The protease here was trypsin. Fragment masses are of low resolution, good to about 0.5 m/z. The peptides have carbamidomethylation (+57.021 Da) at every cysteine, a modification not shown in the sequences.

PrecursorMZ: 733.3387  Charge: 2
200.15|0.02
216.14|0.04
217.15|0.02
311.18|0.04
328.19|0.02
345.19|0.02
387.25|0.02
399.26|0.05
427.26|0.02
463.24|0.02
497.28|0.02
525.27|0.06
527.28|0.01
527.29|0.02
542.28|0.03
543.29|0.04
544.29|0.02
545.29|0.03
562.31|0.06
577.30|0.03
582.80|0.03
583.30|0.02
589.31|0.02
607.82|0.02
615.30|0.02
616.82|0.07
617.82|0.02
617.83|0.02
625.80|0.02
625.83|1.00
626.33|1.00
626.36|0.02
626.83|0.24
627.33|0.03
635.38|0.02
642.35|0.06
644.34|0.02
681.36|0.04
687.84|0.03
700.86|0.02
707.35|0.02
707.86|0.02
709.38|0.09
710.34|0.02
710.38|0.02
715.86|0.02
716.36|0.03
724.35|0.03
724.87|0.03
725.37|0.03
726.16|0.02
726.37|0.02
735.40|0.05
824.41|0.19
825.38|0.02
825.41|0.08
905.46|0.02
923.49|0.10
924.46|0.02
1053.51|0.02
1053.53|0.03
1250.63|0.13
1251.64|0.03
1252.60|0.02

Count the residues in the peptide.
Its length is 12 residues.

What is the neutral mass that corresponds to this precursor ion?
Evaluating 2 × (m/z − 1.00728) gives 1464.663 Da.

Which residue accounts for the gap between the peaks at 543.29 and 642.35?
The separation is 99.06, consistent with valine (V) at residue mass 99.07.

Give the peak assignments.
216.14 (b2) | 525.27 (b5-H2O) | 543.29 (b5) | 545.29 (y4-NH3) | 562.31 (y4) | 577.30 (y9 2+) | 625.83 (y10 2+) | 642.35 (b6) | 709.38 (y5) | 710.34 (y5 isotope) | 724.35 (p-H2O 2+) | 824.41 (y6) | 825.38 (y6 isotope) | 923.49 (y7) | 924.46 (y7 isotope) | 1250.63 (y10) | 1251.64 (y10 isotope)

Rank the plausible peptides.
SQPTEVDFSHYR (near certain, 99%)

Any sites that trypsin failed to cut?
None.

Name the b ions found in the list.
b2, b5 and b6.

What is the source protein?
ATP synthase subunit d, mitochondrial (ATP7, P30902), residues 49 to 60.